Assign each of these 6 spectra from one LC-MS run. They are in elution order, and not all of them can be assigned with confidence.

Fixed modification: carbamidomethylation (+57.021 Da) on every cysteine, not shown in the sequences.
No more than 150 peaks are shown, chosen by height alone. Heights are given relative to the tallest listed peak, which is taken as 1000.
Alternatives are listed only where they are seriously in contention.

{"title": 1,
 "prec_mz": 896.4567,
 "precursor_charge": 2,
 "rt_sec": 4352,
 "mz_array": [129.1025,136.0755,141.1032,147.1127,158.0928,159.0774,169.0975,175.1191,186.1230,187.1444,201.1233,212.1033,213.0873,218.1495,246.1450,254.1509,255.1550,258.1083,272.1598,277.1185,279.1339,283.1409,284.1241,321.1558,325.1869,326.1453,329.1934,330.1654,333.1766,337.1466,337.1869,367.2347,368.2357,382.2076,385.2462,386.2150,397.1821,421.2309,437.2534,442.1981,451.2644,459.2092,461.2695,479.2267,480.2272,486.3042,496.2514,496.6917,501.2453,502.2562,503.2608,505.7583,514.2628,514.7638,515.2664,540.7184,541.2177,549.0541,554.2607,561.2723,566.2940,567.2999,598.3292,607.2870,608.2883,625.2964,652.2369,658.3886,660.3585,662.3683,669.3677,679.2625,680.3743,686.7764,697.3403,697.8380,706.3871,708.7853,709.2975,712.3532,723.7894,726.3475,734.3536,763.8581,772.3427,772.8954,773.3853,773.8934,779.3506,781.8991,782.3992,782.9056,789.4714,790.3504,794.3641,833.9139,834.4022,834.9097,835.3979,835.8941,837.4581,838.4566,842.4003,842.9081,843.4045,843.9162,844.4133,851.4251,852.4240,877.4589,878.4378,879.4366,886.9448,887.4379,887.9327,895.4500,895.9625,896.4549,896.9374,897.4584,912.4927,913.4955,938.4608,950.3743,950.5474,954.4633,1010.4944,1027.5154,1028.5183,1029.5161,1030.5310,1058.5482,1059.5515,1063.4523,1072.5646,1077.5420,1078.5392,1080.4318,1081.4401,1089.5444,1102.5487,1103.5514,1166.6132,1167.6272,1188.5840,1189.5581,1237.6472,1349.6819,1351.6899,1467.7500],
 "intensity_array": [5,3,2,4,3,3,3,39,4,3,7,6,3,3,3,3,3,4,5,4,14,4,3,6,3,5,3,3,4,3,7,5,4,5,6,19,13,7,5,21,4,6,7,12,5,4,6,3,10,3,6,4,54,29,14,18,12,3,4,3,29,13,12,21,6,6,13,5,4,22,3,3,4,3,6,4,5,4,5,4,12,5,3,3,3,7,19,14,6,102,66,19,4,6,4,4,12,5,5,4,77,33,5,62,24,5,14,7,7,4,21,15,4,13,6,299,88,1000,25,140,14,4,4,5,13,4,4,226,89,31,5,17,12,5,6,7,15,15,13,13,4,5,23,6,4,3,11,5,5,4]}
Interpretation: DLPNNASEIPAAHKGEK as its M+1 isotope
Confidence in the match: 99%
Competing matches: none
Annotated peaks: {"147.11": "y1", "333.18": "y3", "461.27": "y4", "598.33": "y5", "669.37": "y6", "837.46": "y8", "950.55": "y9", "1166.61": "y11", "1237.65": "y12", "1351.69": "y13", "781.90": "y15^2+", "554.26": "b5", "625.30": "b6", "954.46": "b9", "129.10": "y1-H2O", "772.90": "y15-H2O^2+", "773.39": "y15-NH3^2+", "607.29": "b6-H2O", "201.12": "a2", "886.94": "p-H2O^2+", "887.44": "p-NH3^2+", "325.19": "int(LPN)", "326.15": "int(PNN)", "330.17": "int(SEI)", "397.18": "int(PNNA)", "608.29": "b6-H2O isotope", "773.89": "y15-NH3^2+ isotope", "782.40": "y15^2+ isotope", "782.91": "y15^2+ 2nd isotope", "838.46": "y8 isotope", "887.93": "p-NH3^2+ isotope"}

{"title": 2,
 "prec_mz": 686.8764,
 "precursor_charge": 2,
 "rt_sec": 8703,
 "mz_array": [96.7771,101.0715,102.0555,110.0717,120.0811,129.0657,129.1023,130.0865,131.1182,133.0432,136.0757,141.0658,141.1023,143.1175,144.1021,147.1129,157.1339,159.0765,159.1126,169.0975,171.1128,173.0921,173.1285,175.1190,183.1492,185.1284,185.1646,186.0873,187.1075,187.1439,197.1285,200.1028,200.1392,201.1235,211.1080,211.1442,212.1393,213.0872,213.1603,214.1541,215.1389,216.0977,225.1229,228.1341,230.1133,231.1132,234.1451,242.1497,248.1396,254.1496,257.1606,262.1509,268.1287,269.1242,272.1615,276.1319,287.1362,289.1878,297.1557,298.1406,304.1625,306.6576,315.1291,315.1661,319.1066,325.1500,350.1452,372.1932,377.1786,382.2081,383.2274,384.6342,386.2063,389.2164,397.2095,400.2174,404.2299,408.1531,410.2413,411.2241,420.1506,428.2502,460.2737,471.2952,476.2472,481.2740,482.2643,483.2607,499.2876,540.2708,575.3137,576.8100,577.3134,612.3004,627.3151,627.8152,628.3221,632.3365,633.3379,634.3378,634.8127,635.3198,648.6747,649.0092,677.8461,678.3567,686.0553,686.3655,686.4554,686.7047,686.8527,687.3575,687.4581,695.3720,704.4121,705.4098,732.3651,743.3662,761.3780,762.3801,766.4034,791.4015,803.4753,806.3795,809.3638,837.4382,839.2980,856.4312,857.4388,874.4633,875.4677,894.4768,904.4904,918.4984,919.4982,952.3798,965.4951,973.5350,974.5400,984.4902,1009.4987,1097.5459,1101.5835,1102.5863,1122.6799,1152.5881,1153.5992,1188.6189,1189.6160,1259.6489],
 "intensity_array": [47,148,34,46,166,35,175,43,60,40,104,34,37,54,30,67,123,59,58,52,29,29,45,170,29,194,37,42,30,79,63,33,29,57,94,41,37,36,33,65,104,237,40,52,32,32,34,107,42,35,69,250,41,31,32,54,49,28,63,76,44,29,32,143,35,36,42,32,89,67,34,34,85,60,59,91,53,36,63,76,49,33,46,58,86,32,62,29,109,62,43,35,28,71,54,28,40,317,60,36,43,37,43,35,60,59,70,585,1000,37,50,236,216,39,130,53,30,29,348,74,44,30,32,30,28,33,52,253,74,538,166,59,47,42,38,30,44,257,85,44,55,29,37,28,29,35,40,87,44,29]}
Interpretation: no confident match

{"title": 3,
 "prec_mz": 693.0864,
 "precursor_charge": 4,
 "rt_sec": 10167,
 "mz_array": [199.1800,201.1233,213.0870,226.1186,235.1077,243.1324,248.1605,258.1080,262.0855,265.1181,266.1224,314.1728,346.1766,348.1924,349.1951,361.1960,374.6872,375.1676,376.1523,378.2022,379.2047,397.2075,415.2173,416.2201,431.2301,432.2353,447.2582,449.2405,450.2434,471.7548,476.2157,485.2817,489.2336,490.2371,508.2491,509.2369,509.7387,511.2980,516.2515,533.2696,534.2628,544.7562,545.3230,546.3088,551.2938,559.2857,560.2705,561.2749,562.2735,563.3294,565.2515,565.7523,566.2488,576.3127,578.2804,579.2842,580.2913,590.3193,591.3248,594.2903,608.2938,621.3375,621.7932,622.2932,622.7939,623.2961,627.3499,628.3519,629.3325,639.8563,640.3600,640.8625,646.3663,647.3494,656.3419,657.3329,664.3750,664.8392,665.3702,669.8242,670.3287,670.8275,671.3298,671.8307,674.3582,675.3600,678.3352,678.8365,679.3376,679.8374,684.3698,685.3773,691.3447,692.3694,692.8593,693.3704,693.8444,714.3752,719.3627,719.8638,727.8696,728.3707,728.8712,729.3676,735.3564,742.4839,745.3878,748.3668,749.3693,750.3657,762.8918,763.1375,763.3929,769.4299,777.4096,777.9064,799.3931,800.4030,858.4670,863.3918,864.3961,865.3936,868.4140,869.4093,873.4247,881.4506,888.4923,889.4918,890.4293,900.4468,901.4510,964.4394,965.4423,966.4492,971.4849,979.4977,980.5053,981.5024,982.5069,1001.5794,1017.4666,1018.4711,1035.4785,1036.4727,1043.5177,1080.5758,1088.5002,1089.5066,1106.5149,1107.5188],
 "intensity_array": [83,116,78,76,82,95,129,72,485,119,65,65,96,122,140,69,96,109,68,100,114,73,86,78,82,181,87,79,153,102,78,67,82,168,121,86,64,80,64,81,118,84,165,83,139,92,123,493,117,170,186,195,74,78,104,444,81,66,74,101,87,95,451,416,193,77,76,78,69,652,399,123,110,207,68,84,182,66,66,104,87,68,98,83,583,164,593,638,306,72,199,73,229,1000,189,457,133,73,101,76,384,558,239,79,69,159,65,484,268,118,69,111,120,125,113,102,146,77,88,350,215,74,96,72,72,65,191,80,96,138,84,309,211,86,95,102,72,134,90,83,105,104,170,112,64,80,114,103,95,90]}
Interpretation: not identified

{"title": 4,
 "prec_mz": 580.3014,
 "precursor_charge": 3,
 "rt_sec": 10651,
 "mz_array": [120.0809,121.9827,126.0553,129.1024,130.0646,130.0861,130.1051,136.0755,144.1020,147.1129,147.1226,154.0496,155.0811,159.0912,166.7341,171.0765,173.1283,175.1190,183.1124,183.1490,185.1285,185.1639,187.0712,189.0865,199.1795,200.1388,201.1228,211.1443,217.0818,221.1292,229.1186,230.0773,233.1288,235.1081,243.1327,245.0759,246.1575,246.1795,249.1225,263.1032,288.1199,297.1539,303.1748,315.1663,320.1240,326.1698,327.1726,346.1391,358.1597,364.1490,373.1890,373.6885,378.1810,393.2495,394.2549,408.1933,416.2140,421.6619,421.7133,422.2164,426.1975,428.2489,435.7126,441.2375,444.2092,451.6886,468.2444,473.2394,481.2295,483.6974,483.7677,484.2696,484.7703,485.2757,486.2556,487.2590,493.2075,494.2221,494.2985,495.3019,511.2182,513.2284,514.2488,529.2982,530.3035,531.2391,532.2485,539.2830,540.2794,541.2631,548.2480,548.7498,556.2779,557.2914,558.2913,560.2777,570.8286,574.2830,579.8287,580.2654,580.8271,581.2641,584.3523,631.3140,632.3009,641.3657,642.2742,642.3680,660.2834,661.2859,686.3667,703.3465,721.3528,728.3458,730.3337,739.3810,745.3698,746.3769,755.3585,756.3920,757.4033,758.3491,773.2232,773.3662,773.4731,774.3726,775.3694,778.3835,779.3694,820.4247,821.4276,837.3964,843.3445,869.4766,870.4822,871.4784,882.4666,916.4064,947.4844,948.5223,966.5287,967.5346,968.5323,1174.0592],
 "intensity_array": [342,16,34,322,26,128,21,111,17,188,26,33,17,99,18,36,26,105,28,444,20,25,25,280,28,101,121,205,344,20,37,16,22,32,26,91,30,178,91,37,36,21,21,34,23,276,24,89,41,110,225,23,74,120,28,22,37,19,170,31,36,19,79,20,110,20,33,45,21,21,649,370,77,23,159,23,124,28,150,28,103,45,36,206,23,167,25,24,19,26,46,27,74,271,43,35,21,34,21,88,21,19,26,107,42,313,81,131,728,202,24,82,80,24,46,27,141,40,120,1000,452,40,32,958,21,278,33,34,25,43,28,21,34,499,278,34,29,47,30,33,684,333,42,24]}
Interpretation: not identified

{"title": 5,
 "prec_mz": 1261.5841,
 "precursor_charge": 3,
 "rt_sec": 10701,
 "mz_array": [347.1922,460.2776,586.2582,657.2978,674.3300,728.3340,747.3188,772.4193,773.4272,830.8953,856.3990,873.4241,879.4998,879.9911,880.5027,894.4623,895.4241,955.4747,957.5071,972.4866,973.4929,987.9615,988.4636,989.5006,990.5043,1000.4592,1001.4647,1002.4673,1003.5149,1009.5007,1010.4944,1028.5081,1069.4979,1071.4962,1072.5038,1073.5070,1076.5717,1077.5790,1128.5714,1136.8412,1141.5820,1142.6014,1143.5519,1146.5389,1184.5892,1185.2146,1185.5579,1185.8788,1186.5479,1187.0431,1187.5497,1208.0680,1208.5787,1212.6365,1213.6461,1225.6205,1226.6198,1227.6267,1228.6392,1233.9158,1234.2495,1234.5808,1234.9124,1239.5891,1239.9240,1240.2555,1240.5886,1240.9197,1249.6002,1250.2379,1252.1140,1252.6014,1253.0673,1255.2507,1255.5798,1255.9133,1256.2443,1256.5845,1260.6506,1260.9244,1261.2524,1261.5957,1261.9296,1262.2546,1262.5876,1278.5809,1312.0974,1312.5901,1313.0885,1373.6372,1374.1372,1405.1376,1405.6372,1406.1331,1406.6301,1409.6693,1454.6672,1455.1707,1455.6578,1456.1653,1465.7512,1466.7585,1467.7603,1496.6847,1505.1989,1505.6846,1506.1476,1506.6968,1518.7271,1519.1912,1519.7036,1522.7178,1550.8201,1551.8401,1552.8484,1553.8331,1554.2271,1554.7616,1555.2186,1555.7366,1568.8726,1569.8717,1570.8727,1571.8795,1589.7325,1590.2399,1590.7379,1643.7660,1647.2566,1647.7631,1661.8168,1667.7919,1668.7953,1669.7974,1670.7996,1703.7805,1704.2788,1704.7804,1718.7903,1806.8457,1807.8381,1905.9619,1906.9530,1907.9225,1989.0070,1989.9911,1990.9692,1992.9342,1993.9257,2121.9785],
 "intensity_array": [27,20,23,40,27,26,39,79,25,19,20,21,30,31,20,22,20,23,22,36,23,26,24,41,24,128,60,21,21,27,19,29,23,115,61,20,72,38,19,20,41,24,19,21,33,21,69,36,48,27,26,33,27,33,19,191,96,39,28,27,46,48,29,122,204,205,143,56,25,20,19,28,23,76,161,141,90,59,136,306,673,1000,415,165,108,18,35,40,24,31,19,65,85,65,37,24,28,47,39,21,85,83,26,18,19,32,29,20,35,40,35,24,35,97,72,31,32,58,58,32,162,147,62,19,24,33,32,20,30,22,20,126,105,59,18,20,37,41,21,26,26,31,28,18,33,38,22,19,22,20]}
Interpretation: AGVFNNAAQVWNHSFYWQ(deam)CMKPGGGGAPTGELAEK as its M+2 isotope
Confidence in the match: 90%
Competing matches: none
Annotated peaks: {"347.19": "y3", "460.28": "y4", "1143.55": "y13", "987.96": "y19^2+", "1069.50": "y20^2+", "1312.10": "y24^2+", "1454.67": "y26^2+", "1518.73": "y27^2+", "1554.23": "y28^2+", "1589.73": "y29^2+", "1703.78": "y31^2+", "1185.21": "y32^3+", "674.33": "b7", "873.42": "b9", "972.49": "b10", "1409.67": "b13", "1496.68": "b14", "1643.77": "b15", "1806.85": "b16", "1992.93": "b17", "1405.14": "b25^2+", "586.26": "b6-NH3", "657.30": "b7-NH3", "728.33": "b8-NH3", "856.40": "b9-NH3", "955.47": "b10-NH3", "895.42": "b16-NH3^2+", "1255.25": "p-NH3^3+", "1260.92": "p^3+", "973.49": "b10 isotope", "988.46": "y19^2+ isotope", "1185.56": "y32^3+ isotope", "1255.58": "p-NH3^3+ isotope", "1255.91": "p-NH3^3+ 2nd isotope", "1256.24": "p-NH3^3+ 3rd isotope", "1261.25": "p^3+ isotope", "1261.60": "p^3+ 2nd isotope", "1261.93": "p^3+ 3rd isotope", "1312.59": "y24^2+ isotope", "1313.09": "y24^2+ 2nd isotope", "1405.64": "b25^2+ isotope", "1406.13": "b25^2+ 2nd isotope", "1406.63": "b25^2+ 3rd isotope", "1455.17": "y26^2+ isotope", "1590.24": "y29^2+ isotope", "1590.74": "y29^2+ 2nd isotope", "1704.28": "y31^2+ isotope", "1704.78": "y31^2+ 2nd isotope", "1807.84": "b16 isotope", "1993.93": "b17 isotope"}

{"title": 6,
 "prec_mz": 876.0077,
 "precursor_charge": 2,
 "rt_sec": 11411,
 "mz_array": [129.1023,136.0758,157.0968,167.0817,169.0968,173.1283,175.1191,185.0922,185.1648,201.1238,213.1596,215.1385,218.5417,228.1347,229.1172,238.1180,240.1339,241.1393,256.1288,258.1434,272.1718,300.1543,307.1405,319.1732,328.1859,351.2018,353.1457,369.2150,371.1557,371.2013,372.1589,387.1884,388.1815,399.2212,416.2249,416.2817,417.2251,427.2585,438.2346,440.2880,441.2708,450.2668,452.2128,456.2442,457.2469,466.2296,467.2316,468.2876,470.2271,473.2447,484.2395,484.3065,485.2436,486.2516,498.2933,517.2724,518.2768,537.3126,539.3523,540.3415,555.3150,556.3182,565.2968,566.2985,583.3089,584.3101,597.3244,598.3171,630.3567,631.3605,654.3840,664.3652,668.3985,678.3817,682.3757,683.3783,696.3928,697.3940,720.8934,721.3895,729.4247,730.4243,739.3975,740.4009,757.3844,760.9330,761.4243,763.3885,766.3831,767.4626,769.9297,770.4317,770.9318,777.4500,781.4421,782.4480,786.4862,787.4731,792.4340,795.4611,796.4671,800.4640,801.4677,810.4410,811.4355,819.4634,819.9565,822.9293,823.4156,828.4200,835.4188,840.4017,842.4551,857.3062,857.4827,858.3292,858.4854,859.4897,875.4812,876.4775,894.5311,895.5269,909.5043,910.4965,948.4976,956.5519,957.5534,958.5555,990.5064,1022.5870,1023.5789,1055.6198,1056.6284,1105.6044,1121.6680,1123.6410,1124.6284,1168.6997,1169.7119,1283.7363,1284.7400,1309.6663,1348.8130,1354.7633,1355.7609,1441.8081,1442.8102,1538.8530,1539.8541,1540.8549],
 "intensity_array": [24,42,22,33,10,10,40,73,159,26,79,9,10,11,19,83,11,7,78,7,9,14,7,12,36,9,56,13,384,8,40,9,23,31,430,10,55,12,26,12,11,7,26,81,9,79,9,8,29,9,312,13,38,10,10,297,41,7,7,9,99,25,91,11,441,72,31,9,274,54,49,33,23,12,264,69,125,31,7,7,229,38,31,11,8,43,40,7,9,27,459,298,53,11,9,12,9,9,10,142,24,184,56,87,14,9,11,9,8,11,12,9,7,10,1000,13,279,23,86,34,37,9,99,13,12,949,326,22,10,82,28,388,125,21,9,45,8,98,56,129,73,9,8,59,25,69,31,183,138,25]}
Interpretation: unknown

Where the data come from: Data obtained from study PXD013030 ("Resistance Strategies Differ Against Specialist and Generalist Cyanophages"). The study examines how naturally resistant marine Synechococcus cyanobacteria resist infection by specialist and generalist cyanophages, and whether resistance acts outside the cell (blocking entry) or inside it (arrest during infection). Proteomics was run on cyanobacterial cultures infected with cyanophages, plus an uninfected culture. The proteins underwent trypsin digestion. Precursors were fragmented using HCD; instrument: Q Exactive.